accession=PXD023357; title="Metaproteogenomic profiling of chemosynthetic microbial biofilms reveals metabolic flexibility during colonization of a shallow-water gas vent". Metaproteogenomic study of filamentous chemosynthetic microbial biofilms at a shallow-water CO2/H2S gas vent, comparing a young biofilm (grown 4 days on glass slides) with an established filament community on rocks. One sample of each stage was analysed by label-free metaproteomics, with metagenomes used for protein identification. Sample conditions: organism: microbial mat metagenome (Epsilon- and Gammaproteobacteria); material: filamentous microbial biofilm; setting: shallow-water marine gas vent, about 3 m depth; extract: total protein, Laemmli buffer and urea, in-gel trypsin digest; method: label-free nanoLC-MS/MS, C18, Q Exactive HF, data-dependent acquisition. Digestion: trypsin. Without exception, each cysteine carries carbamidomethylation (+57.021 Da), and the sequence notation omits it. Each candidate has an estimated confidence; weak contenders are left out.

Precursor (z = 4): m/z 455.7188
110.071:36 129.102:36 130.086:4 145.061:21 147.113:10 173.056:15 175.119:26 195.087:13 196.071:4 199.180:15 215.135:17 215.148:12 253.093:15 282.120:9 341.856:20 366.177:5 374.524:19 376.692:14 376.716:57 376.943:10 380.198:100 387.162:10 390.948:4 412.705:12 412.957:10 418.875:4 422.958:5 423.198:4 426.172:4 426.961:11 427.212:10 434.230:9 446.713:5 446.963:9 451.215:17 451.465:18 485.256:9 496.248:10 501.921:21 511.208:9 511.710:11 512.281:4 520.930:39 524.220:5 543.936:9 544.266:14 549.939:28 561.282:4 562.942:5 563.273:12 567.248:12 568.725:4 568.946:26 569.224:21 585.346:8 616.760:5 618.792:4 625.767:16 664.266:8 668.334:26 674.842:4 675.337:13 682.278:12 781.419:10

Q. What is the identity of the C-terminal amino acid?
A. Arginine, i.e. R.

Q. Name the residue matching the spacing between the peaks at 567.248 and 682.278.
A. With a residue mass of 115.027, aspartate (D) matches the gap of 115.030.

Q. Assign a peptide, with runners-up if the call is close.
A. N[Deamidated]GSGHIDDRDHLGNRR
Conf.: 98%

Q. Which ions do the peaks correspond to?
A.
ion	m/z
imm H	110.071
a2	145.061
b2	173.056
y1	175.119
GH internal	195.087
DH internal	253.093
SGH internal	282.120
y8^3	341.856
HID internal	366.177
y6^2	376.716
y9^3	380.198
DDR internal	387.162
y13^4	390.948
y14^4	412.705
y14^4 13C	412.957
GHID internal	423.198
y15^4	426.961
y15^4 13C	427.212
y7^2	434.230
precursor-H2O^4	451.215
precursor-NH3^4	451.465
y4-NH3	485.256
y12^3	501.921
y8^2	512.281
y13^3	520.930
DRDH internal	524.220
y14^3	549.939
y9-NH3^2	561.282
b6	567.248
y15^3	568.946
y10-NH3^2	618.792
b7-H2O	664.266
y11-H2O^2	674.842
y11-NH3^2	675.337
b7	682.278